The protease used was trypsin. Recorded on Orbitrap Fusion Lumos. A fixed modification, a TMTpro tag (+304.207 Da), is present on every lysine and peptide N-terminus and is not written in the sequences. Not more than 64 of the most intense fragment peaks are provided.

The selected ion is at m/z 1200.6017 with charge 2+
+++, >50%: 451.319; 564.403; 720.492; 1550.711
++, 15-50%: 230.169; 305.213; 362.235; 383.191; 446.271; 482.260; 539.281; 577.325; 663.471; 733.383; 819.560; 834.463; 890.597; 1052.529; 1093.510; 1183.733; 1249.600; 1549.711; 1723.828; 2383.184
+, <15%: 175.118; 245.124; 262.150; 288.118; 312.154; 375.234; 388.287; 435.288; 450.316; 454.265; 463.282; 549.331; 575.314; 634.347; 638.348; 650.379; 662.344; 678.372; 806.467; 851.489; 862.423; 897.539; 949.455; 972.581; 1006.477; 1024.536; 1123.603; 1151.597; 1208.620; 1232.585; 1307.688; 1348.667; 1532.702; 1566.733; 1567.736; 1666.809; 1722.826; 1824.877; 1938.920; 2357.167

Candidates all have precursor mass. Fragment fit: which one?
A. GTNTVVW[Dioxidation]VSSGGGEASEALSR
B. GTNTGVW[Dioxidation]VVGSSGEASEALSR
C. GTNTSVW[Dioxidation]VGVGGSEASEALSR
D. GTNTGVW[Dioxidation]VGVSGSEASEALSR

D
Compare the matched b and y ions: 13 for A, 22 for B, 15 for C and 24 for D.

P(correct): 90%
What each peak is:
  175.118 y1
  245.124 y2-NH3
  262.150 y2
  288.118 int SEA
  305.213 intact tag
  362.235 b1
  375.234 y3
  435.288 a2
  446.271 y4
  463.282 b2
  549.331 a3
  575.314 y5
  577.325 b3
  650.379 a4
  662.344 y6
  678.372 b4
  733.383 y7
  806.467 a6
  834.463 b6
  862.423 y8
  949.455 y9
  1006.477 y10
  1024.536 a7
  1052.529 b7
  1093.510 y11
  1123.603 a8
  1151.597 b8
  1208.620 b9
  1249.600 y13
  1307.688 b10
  1348.667 y14
  1549.711 y15-NH3
  1566.733 y15
  1722.826 y17